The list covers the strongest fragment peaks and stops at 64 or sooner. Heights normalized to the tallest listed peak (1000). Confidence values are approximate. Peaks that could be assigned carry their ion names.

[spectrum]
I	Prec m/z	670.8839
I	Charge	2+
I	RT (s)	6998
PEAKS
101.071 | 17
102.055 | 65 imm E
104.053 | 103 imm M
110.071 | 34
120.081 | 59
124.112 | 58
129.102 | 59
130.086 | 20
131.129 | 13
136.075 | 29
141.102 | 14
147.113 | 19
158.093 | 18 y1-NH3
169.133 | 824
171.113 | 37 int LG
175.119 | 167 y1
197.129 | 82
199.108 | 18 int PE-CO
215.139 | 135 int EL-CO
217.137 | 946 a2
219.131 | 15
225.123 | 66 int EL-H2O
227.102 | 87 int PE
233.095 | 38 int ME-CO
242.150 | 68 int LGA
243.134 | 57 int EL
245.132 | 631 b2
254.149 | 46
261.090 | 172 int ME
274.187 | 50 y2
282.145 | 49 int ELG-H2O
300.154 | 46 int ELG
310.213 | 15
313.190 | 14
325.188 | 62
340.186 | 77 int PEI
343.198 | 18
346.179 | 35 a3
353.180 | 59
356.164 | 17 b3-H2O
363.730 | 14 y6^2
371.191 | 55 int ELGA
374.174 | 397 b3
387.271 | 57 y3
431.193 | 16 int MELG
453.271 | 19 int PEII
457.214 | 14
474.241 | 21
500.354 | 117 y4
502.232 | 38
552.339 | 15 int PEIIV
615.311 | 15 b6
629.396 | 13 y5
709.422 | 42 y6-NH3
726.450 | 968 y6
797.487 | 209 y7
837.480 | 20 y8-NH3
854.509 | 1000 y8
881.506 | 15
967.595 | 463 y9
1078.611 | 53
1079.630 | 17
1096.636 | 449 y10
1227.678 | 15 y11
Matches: {"LMELGAPEIIVR": "99%"}
Modified residues: none; Chemical formula: C60H105N15O17S; Explained intensity: 81%; Protein match: Bifunctional DNA-directed RNA polymerase subunit beta-beta' (rpoBC, O25806); Position in protein: 1671-1682; Taxon: Helicobacter pylori; Neutral mass: 1339.753 Da

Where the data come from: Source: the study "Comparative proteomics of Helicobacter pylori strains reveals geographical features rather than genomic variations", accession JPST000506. Recorded for this sample: organism: Helicobacter pylori. The peptides come from proteins digested with trypsin.